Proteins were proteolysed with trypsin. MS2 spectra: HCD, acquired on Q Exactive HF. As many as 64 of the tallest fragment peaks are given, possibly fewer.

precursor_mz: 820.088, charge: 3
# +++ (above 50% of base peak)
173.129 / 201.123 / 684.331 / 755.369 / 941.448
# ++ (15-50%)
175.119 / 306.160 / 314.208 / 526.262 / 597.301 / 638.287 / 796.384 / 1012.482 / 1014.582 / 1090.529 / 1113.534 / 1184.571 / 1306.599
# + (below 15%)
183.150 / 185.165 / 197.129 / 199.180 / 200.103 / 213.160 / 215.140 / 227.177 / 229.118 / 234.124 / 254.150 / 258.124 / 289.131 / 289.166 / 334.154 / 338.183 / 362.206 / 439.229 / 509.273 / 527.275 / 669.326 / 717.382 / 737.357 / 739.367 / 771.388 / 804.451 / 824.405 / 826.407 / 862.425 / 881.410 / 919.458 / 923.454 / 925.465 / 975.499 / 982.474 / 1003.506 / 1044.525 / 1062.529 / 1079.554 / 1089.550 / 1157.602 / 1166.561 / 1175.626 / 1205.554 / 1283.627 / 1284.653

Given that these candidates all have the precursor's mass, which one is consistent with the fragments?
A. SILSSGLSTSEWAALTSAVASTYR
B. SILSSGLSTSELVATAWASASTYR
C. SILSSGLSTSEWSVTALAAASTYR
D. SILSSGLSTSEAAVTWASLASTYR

SILSSGLSTSELVATAWASASTYR, labeled B. Matches among the b and y ions: 8 for A, 16 for B, 9 for C and 8 for D.

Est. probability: 0.99
Peak labels:
* 173.129 = a2
* 175.119 = y1
* 185.165 = internal LV-CO
* 199.180 = internal IL-CO
* 201.123 = b2
* 213.160 = internal LV
* 227.177 = internal IL
* 258.124 = internal AW
* 314.208 = b3
* 334.154 = y6-NH3++
* 338.183 = y2
* 439.229 = y3
* 526.262 = y4
* 597.301 = y5
* 684.331 = y6
* 737.357 = y7-H2O
* 755.369 = y7
* 941.448 = y8
* 1012.482 = y9
* 1044.525 = b11-H2O
* 1062.529 = b11
* 1113.534 = y10
* 1157.602 = b12-H2O
* 1166.561 = y11-H2O
* 1175.626 = b12
* 1184.571 = y11
* 1283.627 = y12